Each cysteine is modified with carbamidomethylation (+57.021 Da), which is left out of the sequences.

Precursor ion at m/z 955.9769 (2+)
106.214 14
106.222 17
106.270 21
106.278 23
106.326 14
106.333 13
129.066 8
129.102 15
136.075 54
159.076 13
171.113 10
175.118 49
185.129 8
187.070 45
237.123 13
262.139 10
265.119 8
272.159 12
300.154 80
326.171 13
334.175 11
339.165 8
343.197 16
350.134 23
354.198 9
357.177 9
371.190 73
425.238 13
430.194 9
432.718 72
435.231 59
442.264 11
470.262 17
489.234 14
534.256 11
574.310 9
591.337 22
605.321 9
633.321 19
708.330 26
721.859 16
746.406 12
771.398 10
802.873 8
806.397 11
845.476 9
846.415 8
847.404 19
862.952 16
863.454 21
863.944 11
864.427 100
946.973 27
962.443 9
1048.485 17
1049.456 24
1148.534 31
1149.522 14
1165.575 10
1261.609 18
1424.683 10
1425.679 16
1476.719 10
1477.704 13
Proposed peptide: no peptide assigned

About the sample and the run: Taxon: Saccharomycopsis capsularis. The study asks whether the conserved tRNA-Leu(CAG) gene in Saccharomycopsis yeasts, which translate CUG as serine, contributes to leucine translation at CUG codons. This dataset covers proteomics of an S. capsularis strain with the single tRNA-Leu(CAG) gene deleted, grown vegetatively, to check the amino acid identity at CUG sites. The sample: strain: NRRL Y-17639; genotype: tRNA-Leu(CAG) deletion; material: cells; medium: YPD agar; time: 3 days vegetative growth. The protease here was trypsin. Mass spectrometer Q Exactive, fragmentation HCD.